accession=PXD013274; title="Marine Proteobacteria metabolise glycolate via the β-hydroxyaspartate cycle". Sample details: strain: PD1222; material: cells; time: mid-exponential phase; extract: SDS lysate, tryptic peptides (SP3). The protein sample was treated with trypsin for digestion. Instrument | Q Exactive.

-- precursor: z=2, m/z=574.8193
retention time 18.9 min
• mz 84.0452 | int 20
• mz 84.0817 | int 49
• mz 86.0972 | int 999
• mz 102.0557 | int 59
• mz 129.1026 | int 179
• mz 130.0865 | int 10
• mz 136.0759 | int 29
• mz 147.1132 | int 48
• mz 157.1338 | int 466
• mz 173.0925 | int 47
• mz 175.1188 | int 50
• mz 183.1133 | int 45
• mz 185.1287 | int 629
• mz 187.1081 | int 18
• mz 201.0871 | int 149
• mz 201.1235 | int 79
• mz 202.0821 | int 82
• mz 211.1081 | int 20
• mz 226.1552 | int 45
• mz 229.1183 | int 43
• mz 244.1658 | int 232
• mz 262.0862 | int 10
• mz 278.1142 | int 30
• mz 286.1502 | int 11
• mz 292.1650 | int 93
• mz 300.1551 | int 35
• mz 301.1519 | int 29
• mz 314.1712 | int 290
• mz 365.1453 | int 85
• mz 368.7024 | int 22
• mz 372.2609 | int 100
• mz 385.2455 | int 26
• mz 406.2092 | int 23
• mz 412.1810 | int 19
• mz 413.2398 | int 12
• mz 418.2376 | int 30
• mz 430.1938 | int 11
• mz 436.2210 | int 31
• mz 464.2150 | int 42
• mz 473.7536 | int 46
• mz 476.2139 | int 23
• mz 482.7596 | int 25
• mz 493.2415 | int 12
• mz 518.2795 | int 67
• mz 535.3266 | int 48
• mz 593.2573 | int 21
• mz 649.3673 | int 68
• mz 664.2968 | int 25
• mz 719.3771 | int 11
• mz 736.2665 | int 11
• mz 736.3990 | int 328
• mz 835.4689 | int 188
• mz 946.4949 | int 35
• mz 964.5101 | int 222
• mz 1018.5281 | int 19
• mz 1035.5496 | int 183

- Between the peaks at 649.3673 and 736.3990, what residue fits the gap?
  A residue mass of 87.0320, that of serine (S), matches the observed gap of 87.0317.

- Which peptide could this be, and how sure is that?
  #1 IAEVSNYKPK (99%)

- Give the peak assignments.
  y1 +K: 147.1132
y2 +P: 244.1658
y3 +K: 372.2609
y4 +Y: 535.3266
y5 +N: 649.3673
y6 +S: 736.3990
y6++: 368.7024
y7 +V: 835.4689
y7++: 418.2376
y8 +E: 964.5101
y8++: 482.7596
y9 +A: 1035.5496
y9++: 518.2795
b2 +IA: 185.1287
b3 +E: 314.1712
b4 +V: 413.2398
y1-H2O: 129.1026
y1-NH3: 130.0865
y2-H2O: 226.1552
y6-NH3: 719.3771
y8-H2O: 946.4949
y8-H2O++: 473.7536
y9-NH3: 1018.5281
a2: 157.1338
a4: 385.2455
internal-AE-CO: 173.0925
internal-VS: 187.1081
internal-AE: 201.0871
internal-EV-CO: 201.1235
internal-SN: 202.0821
internal-EV-H2O: 211.1081
internal-EV: 229.1183
internal-NY: 278.1142
internal-YK: 292.1650
internal-AEV: 300.1551
internal-VSN: 301.1519
internal-SNY: 365.1453
internal-NYK: 406.2092
internal-EVSN: 430.1938
internal-VSNY: 464.2150
internal-SNYK: 493.2415
immonium E-H2O: 84.0452
immonium K-NH3: 84.0817
immonium L/I: 86.0972
immonium E: 102.0557
immonium Y: 136.0759

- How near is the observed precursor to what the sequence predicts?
  Against the calculated m/z of 574.8191, the error is +0.3 ppm.

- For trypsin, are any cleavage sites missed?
  None.

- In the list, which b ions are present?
  b2, b3 and b4.